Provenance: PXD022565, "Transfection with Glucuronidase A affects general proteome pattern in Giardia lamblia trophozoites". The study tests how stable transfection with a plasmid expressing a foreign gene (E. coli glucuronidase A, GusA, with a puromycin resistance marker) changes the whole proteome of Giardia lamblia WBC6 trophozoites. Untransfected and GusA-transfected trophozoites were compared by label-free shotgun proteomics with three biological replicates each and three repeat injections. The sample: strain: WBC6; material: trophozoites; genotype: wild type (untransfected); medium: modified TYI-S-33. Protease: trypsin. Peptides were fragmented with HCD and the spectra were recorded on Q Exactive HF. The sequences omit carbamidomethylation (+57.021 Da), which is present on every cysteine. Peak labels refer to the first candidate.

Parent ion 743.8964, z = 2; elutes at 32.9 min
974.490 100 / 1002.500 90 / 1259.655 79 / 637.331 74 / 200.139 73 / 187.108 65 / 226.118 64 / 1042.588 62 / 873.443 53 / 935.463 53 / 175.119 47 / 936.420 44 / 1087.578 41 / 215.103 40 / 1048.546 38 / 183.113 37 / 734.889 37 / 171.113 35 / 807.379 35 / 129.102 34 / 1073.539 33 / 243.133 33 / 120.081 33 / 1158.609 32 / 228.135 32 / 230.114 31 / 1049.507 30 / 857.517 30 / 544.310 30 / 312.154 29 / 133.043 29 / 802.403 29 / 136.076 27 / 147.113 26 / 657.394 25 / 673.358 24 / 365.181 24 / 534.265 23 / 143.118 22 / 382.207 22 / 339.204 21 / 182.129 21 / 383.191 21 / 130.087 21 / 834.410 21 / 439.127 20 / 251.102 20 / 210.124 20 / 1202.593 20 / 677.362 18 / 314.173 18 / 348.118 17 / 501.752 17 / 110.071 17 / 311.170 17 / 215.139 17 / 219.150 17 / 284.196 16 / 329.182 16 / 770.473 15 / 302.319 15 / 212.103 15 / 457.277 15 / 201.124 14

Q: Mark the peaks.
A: 175.12 [y1+ +R]; 673.36 [y5+]; 802.40 [y6+ +E]; 873.44 [y7+ +A]; 974.49 [y8+ +T]; 1087.58 [y9+ +L]; 1158.61 [y10+ +A]; 1259.66 [y11+ +T]; 228.14 [b2+ +QV]; 329.18 [b3+ +T]; 210.12 [b2-H2O+]; 311.17 [b3-H2O+]; 312.15 [b3-NH3+]; 382.21 [b4-H2O+]; 383.19 [b4-NH3+]; 200.14 [a2+]; 734.89 [p-H2O++]; 314.17 [internal AEL]

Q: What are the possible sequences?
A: QVTALTAELQQER (prob. 99%)
Likely co-fragmented peptide: DYCLECLSGTNR (2+), giving 439.13 [b3+]; 534.27 [y5+]; 807.38 [y7+]; 936.42 [y8+]; 1049.51 [y9+]